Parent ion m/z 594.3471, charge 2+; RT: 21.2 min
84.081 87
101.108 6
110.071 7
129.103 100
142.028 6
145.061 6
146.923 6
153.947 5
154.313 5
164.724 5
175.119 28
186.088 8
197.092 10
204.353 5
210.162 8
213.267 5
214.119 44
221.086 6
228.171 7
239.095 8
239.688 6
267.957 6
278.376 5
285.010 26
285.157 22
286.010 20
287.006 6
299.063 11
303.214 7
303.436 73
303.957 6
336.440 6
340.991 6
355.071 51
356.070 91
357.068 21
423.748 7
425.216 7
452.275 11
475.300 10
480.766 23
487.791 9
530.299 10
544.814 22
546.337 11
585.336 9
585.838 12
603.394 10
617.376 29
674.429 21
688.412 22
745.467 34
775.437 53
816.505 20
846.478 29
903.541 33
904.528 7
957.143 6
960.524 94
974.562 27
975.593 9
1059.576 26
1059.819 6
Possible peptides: {"KVNASAAAATKR": "95%", "VNASAAAATKRK": "5%"}
PTMs: none; Chemical formula: C49H90N18O16; Calculated mass: 1186.6782 Da; Share of listed intensity explained: 40%; Bonds covered: 10 of 11; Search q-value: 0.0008; Precursor neutral mass: 1186.680 Da
What each peak is (top candidate):
84.081 87 K-NH3 immonium
101.108 6 a1
110.071 7 ?
129.103 100 ?
142.028 6 ?
145.061 6 ?
146.923 6 ?
153.947 5 ?
154.313 5 ?
164.724 5 ?
175.119 28 y1
186.088 8 ?
197.092 10 ?
204.353 5 ?
210.162 8 b2-H2O
213.267 5 ?
214.119 44 int AAA
221.086 6 ?
228.171 7 b2
239.095 8 ?
239.688 6 ?
267.957 6 ?
278.376 5 ?
285.010 26 ?
285.157 22 int VNA
286.010 20 ?
287.006 6 ?
299.063 11 ?
303.214 7 y2
303.436 73 ?
303.957 6 ?
336.440 6 ?
340.991 6 ?
355.071 51 ?
356.070 91 ?
357.068 21 ?
423.748 7 y9 2+
425.216 7 ?
452.275 11 ?
475.300 10 y4
480.766 23 y10 2+
487.791 9 ?
530.299 10 y11 2+
544.814 22 ?
546.337 11 y5
585.336 9 p-H2O 2+
585.838 12 p-NH3 2+
603.394 10 ?
617.376 29 y6
674.429 21 ?
688.412 22 y7
745.467 34 ?
775.437 53 y8
816.505 20 ?
846.478 29 y9
903.541 33 ?
904.528 7 ?
957.143 6 ?
960.524 94 y10
974.562 27 ?
975.593 9 ?
1059.576 26 ?
1059.819 6 ?

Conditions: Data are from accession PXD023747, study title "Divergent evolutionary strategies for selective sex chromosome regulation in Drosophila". Sample species: Drosophila virilis. Proteins were proteolysed with trypsin. Instrument: Q Exactive HF (fragmentation by HCD).